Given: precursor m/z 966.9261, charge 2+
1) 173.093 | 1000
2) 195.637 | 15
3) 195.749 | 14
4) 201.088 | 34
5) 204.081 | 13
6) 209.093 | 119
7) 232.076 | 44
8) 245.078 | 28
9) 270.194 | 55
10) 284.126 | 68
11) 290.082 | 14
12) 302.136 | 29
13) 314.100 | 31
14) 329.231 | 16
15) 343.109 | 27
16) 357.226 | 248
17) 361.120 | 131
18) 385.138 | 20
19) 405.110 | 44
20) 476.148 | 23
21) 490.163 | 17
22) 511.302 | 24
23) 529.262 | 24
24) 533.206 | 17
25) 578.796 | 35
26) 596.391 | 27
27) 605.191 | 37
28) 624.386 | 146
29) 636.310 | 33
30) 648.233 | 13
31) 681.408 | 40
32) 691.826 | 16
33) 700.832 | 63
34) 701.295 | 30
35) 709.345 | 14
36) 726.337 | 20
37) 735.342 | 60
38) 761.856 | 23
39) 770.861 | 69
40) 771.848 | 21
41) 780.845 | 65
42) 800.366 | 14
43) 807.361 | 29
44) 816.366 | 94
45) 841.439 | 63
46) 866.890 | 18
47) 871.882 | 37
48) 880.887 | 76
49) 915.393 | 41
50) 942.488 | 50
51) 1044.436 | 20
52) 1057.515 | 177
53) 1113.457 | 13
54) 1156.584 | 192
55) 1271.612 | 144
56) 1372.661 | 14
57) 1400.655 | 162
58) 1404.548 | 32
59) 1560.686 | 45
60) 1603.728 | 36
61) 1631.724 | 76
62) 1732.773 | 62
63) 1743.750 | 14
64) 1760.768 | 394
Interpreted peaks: {"173.093": "y2", "302.136": "y3", "533.206": "y5", "270.194": "b2", "357.226": "b3", "511.302": "b5", "624.386": "b6", "681.408": "b7", "841.439": "b8", "942.488": "b9", "1057.515": "b10", "529.262": "b10^2", "1156.584": "b11", "578.796": "b11^2", "1271.612": "b12", "636.310": "b12^2", "1400.655": "b13", "700.832": "b13^2", "1560.686": "b14", "780.845": "b14^2", "1631.724": "b15", "816.366": "b15^2", "1760.768": "b16", "880.887": "b16^2", "284.126": "y3-18", "1404.548": "y13-18", "691.826": "b13-18^2", "771.848": "b14-18^2", "807.361": "b15-18^2", "1743.750": "b16-17", "871.882": "b16-18^2", "329.231": "a3", "596.391": "a6", "1372.661": "a13", "1603.728": "a15", "1732.773": "a16", "201.088": "internal-AE", "204.081": "internal-C[+57.0215]A-28", "232.076": "internal-C[+57.0215]A", "245.078": "internal-DE", "290.082": "internal-EC[+57.0215]", "343.109": "internal-EC[+57.0215]A-18", "361.120": "internal-EC[+57.0215]A", "405.110": "internal-DEC[+57.0215]", "476.148": "internal-DEC[+57.0215]A", "490.163": "internal-EC[+57.0215]AE"}
Best match: RLSPGLGC[+57.0215]TDVDEC[+57.0215]AEPG 99%
Elemental formula: C77H125N23O31S2; Theoretical neutral mass: 1931.8353 Da; Matched intensity: 87%; Bond coverage: 14 of 17; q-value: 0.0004; From protein: Uromodulin (UMOD, P07911); Protein positions: 99-116

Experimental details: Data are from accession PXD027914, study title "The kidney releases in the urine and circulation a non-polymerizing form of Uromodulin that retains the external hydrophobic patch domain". The origin of the sample is Homo sapiens. The sample: method: Orbitrap Fusion Lumos, chymotrypsin digest, EThcD. Digestion enzyme: chymotrypsin. Precursors were fragmented using HCD.